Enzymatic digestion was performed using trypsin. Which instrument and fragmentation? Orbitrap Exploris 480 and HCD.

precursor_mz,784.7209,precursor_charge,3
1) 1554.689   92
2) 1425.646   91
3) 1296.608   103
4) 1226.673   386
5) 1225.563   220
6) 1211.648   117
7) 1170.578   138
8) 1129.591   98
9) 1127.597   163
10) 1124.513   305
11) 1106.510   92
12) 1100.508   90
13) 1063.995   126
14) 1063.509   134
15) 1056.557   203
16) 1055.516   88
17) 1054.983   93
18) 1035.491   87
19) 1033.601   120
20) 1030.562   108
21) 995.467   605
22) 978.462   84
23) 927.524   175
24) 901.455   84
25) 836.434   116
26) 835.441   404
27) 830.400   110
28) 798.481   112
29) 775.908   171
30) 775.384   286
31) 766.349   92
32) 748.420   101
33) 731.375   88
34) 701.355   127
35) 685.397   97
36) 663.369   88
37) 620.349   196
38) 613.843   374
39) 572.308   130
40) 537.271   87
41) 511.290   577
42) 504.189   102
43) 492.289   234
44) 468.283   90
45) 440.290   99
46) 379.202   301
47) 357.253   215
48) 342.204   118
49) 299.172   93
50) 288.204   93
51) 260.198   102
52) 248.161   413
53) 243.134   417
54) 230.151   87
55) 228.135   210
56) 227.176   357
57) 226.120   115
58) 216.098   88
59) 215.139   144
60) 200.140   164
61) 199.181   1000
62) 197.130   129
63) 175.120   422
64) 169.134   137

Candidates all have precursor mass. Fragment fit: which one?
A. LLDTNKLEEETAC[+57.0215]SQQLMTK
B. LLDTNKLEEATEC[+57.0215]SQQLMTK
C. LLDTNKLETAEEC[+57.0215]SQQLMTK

B
The number of matched b and y ions is 16 for A, 19 for B and 15 for C.

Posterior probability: 0.99
What each peak is: y2+ 248.16; y3+ 379.20; y4+ 492.29; y5+ 620.35; y6+ 748.42; y7+ 835.44; y8+ 995.47; y9+ 1124.51; y10+ 1225.56; y11+ 1296.61; y12+ 1425.65; y13+ 1554.69; y18++ 1063.51; b2+ 227.18; b3+ 342.20; b6+ 685.40; b7+ 798.48; b8+ 927.52; b9+ 1056.56; b10+ 1127.60; y2-H2O+ 230.15; y6-NH3+ 731.38; y9-H2O+ 1106.51; y18-NH3++ 1054.98; b11-NH3+ 1211.65; b17-H2O++ 978.46; a2+ 199.18; int. LE-CO 215.14; int. TN 216.10; int. LE 243.13; int. C[+57.0215]SQQ 504.19